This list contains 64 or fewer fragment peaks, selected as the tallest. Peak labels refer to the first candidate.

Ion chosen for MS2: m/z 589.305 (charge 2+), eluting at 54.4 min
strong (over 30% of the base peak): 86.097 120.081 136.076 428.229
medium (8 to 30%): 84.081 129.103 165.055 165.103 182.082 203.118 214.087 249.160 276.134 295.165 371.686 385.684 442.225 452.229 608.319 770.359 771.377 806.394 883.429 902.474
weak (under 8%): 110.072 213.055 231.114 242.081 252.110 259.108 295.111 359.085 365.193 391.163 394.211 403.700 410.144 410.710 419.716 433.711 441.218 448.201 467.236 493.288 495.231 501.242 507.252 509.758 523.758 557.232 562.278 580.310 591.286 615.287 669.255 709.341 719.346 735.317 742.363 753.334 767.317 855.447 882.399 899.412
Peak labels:
84.08,Imm-K-NH3
86.10,Imm-L/I
110.07,Imm-H
120.08,Imm-F
136.08,Imm-Y
252.11,internal NH
259.11,b2-NH3+
276.13,b2+
295.17,y2+
365.19,internal NHL
385.68,b6++
391.16,b3+
433.71,b7-NH3++
442.23,b7++
493.29,internal KNHL
495.23,internal DKNH
501.24,b4-H2O+
507.25,y8-NH3++
523.76,b8++
615.29,b5-H2O+
742.36,a6+
753.33,b6-NH3+
770.36,b6+
902.47,y7+
First choice: FQDKNHLYL
Posterior probability: 0.99
Mods: none
Chemical formula: C55H80N14O15
Backbone bonds with an ion: 5 of 8
Precursor neutral mass: 1176.595 Da

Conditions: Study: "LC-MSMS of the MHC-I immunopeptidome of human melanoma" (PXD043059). The sample derives from Homo sapiens. Experimental condition: extract: MHC class I immunoprecipitated peptides. No protease was added before measurement. The instrument used was orbitrap.